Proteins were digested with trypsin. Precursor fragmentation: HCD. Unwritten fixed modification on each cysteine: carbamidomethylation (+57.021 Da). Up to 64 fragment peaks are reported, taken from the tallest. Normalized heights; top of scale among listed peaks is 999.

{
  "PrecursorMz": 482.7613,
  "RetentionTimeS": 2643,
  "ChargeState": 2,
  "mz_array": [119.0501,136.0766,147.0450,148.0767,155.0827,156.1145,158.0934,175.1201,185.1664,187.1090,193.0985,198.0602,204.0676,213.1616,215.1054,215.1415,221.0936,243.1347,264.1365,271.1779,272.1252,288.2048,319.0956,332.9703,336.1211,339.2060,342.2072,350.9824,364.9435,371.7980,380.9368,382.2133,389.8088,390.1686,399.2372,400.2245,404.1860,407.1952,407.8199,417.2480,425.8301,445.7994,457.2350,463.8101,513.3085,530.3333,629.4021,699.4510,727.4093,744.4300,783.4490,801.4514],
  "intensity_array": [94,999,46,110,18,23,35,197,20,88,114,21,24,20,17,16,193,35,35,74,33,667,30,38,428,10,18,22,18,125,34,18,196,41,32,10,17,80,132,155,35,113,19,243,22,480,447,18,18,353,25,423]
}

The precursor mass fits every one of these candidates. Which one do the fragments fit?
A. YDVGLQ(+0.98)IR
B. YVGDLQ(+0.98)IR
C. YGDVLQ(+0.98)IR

Option C.

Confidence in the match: confident, 99%
Annotation: imm Y at 136.0766, y1-NH3 at 158.0934, y1 at 175.1201, int(VL-CO) at 185.1664, int(DV-CO) at 187.1090, a2 at 193.0985, int(VL) at 213.1616, int(DV) at 215.1054, int(LQ(+0.98)-CO) at 215.1415, b2 at 221.0936, int(LQ(+0.98)) at 243.1347, y2-NH3 at 271.1779, int(GDV) at 272.1252, y2 at 288.2048, b3 at 336.1211, int(VLQ(+0.98)) at 342.2072, y3-H2O at 399.2372, y3-NH3 at 400.2245, y3 at 417.2480, int(DVLQ(+0.98)) at 457.2350, y4-NH3 at 513.3085, y4 at 530.3333, y5 at 629.4021, y6-NH3 at 727.4093, y6 at 744.4300, y7 at 801.4514